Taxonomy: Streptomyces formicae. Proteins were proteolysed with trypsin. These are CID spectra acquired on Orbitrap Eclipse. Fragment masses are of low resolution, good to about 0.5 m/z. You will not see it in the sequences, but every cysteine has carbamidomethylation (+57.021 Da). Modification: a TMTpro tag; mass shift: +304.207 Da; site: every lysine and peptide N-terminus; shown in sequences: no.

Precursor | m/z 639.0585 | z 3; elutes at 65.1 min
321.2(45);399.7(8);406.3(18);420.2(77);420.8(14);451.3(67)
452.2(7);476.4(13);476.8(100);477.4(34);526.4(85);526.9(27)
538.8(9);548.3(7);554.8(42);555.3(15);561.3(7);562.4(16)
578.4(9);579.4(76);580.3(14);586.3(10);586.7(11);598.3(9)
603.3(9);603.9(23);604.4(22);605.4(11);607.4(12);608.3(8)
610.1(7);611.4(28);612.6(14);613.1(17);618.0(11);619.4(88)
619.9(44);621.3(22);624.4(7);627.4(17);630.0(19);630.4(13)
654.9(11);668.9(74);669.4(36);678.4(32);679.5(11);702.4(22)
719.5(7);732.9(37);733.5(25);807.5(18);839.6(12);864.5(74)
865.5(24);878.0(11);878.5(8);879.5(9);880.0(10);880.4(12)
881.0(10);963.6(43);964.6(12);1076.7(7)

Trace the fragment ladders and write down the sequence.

The 3+ precursor ion, m/z 639.0585, has neutral mass 1914.154 Da.

Starting from water plus a proton (19.018), the y series reads from the C-terminus:
y1 451.3: +432.3 = K(+304.21)
y2 579.4: +128.1 = Q
y3 678.4: +99.0 = V
y4 807.5: +129.1 = E
y5 864.5: +57.0 = G
y6 963.6: +99.1 = V
y7 1076.7: +113.1 = L/I
MH+ minus the last y ion: 838.5 = an unread stretch

Here is the b series, read from the N-terminus and starting from a proton (1.007):
b ion 603.3: +602.3 = an unread stretch
b ion 702.4: +99.1 = V
b ion 839.6: +137.2 = H

Sequence with mass gaps: [602.3]VHLVGEVQK. Read L as L or I.

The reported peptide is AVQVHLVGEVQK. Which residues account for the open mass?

602.3 Da is (+304.21)-AVQ, whose residues add up to 602.371.
Calculated mass 1914.155 Da; observed 1914.154 Da.

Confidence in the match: very high
Fragment assignments:
  420.2 b5^2
  451.3 y1
  452.2 y1+i
  476.8 b6^2
  526.4 b7^2
  538.8 y7^2
  554.8 b8^2
  561.3 y2-18
  579.4 y2
  580.3 y2+i
  586.3 b3-17
  603.3 b3
  607.4 y8^2
  619.4 b9^2
  668.9 b10^2
  678.4 y3
  679.5 y3+i
  702.4 b4
  732.9 b11^2
  807.5 y4
  839.6 b5
  864.5 y5
  865.5 y5+i
  963.6 y6
  964.6 y6+i
  1076.7 y7